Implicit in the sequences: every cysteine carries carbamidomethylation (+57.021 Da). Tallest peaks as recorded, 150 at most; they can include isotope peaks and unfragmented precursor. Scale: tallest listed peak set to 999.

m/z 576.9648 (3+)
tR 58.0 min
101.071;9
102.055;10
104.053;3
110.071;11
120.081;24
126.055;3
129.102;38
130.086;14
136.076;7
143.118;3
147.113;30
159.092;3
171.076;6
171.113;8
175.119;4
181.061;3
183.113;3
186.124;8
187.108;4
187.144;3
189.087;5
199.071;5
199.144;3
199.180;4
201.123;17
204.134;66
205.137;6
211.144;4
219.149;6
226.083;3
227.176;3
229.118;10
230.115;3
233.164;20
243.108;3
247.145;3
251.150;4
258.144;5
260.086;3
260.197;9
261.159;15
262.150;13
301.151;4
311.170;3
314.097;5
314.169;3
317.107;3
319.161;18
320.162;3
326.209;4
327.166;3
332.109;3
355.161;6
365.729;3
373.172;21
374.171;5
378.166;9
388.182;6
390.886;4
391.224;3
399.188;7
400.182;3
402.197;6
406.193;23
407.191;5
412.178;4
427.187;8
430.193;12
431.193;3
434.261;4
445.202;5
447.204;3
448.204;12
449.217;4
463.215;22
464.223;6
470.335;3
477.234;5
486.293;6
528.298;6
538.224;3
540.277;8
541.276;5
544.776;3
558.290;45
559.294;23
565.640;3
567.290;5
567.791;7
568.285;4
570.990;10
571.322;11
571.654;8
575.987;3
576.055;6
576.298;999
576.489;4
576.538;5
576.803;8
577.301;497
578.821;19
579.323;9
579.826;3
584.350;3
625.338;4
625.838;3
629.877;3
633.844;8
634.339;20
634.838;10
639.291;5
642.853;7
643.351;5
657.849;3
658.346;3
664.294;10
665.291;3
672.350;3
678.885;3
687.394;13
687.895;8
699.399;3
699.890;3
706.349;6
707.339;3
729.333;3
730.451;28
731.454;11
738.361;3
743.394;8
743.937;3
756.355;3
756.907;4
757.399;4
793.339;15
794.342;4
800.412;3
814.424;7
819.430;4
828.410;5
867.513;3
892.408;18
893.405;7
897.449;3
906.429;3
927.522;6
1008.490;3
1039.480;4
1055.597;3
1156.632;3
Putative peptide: ESDLQTSTHPPYLIK (0.99)
Molecular formula: C77H121N19O26; Backbone bonds with an ion: 11 of 14; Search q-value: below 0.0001; Precursor neutral mass: 1727.873 Da
Fragment assignments: y1 (147.113), y2 (260.197), y3 2+ (187.144), y6 (730.451), y6 2+ (365.729), y7 (867.513), y7 2+ (434.261), y9 (1055.597), y9 2+ (528.298), y10 (1156.632), y10 2+ (578.821), y11 2+ (642.853), y12 2+ (699.399), y13 2+ (756.907), y14 2+ (800.412), b3 (332.109), y1-H2O (129.102), y1-NH3 (130.086), y11-H2O 2+ (633.844), y11-NH3 2+ (634.339), b2-H2O (199.071), b3-H2O (314.097), b4-H2O (427.187), a1 (102.055), a2 (189.087), immonium Q (101.071), immonium H (110.071), immonium Y (136.076), y10 2+ 13C (579.323), y10 2+ 13C2 (579.826), y11-NH3 2+ 13C (634.838), y11 2+ 13C (643.351), y6 13C (731.454)

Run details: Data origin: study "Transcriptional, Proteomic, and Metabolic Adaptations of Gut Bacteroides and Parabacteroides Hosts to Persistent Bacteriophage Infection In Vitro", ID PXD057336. Digestion: trypsin. Run on Orbitrap Exploris 480, fragmented with HCD.